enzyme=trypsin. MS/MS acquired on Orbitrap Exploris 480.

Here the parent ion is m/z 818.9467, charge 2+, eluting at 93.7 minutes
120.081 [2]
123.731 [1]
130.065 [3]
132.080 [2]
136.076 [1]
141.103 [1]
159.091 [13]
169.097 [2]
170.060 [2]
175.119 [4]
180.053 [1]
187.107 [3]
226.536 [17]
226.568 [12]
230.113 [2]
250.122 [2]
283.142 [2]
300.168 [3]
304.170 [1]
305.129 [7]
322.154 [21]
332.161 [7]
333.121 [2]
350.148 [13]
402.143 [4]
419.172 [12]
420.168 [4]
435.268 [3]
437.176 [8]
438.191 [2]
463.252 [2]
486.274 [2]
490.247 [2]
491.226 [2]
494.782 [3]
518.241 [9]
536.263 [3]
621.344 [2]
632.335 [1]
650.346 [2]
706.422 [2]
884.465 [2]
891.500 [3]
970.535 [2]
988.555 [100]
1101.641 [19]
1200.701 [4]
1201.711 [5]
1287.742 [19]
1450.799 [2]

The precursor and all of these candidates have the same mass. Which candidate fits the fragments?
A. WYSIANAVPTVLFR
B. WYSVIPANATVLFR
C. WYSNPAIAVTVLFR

Candidate B: WYSVIPANATVLFR.

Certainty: 99%
Ion assignments: 120.081 = immonium F | 136.076 = immonium Y | 141.103 = internal PA-CO | 159.091 = immonium W | 169.097 = internal PA | 175.119 = y1 | 187.107 = internal SV | 322.154 = a2 | 350.148 = b2 | 419.172 = b3-H2O | 435.268 = y3 | 437.176 = b3 | 463.252 = internal YSVI | 486.274 = y9-NH3²⁺ | 494.782 = y9²⁺ | 518.241 = b4-H2O | 706.422 = y6 | 891.500 = y8 | 970.535 = y9-H2O | 988.555 = y9 | 1101.641 = y10 | 1200.701 = y11 | 1201.711 = y11 M+1 | 1287.742 = y12 | 1450.799 = y13